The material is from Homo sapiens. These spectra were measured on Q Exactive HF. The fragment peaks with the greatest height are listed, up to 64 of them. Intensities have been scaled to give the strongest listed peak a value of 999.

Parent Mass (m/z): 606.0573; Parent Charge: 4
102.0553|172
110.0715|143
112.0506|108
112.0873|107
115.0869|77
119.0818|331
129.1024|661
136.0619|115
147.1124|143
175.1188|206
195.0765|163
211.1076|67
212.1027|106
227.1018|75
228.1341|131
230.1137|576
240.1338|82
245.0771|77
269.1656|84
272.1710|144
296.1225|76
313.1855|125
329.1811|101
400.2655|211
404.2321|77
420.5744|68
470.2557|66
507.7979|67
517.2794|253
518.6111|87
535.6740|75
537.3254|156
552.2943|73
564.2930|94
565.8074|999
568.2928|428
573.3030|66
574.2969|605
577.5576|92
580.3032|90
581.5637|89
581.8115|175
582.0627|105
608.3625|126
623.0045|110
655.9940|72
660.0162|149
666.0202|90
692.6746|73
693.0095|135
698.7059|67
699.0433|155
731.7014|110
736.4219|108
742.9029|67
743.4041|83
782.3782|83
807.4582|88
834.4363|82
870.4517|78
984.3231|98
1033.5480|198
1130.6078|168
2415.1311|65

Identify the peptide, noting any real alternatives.
TQVQKANS[Phospho]PEKPPEAGAAHKPR
ID confidence: 99%

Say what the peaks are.
102.0553 Imm-E | 110.0715 Imm-H | 112.0873 Imm-R-NH3 | 175.1188 y1 | 212.1027 b2-H2O | 227.1018 internal PE | 228.1341 internal QV | 230.1137 b2 | 269.1656 y4^2 | 272.1710 y2 | 329.1811 b3 | 400.2655 y3 | 404.2321 y8^2 | 517.2794 y10^2 | 537.3254 y4 | 565.8074 y11^2 | 581.5637 parent-H3PO4^4 | 581.8115 parent-H3PO4^4 13C | 582.0627 parent-H3PO4^4 13C2 | 608.3625 y5 | 736.4219 y7 | 742.9029 y14^2 | 743.4041 y14^2 13C | 807.4582 y8 | 834.4363 y16-H3PO4^2 | 1033.5480 y10 | 1130.6078 y11